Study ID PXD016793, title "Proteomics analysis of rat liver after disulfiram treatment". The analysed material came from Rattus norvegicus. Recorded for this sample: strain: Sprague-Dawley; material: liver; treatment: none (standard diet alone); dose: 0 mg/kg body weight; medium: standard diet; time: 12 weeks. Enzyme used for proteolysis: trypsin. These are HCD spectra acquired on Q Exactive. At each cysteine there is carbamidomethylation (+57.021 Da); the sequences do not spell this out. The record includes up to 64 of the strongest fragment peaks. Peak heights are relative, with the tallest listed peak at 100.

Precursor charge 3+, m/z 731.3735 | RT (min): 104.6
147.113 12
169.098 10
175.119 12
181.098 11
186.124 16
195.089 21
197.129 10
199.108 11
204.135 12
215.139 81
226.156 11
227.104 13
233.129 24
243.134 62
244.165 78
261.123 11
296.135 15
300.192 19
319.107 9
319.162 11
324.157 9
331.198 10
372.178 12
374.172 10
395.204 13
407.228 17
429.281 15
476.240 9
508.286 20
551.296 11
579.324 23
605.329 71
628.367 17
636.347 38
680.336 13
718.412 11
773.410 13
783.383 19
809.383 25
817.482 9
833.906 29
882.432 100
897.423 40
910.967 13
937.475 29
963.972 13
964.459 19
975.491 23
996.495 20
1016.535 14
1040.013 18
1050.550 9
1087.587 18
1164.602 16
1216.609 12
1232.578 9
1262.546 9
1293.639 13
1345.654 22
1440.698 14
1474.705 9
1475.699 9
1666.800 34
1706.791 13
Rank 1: IEEFQSRPCDIVIPTYPK (prob. 0.99)
Bonds covered: 11 of 17; Taxon: Rattus norvegicus; Measured neutral mass: 2191.099 Da; Residues whose order the peaks leave open: F4-Q5, S6-D10, P14-T15
Peaks accounted for: 147.113 -> y1, 215.139 -> a2, 226.156 -> y2-H2O, 243.134 -> b2, 244.165 -> y2, 372.178 -> b3, 407.228 -> y3, 605.329 -> y5, 718.412 -> y6, 773.410 -> y13^2, 817.482 -> y7, 833.906 -> b14-H2O^2, 910.967 -> y15^2, 975.491 -> y16^2, 1040.013 -> y17^2, 1262.546 -> b10, 1474.705 -> b12, 1475.699 -> b12+i
Looks chimeric with: GHTVLAGM(ox)NVYPPEFENIKEEYNVR, charge 4, m/z 731.36; its peaks: 175.119 -> y1, 195.089 -> b2, 296.135 -> b3, 395.204 -> b4, 508.286 -> b5, 551.296 -> y4, 579.324 -> b6, 636.347 -> b7, 680.336 -> y5, 783.383 -> b8, 809.383 -> y6, 897.423 -> b9, 937.475 -> y7, 996.495 -> b10, 1164.602 -> y9, 1293.639 -> y10, 1666.800 -> y13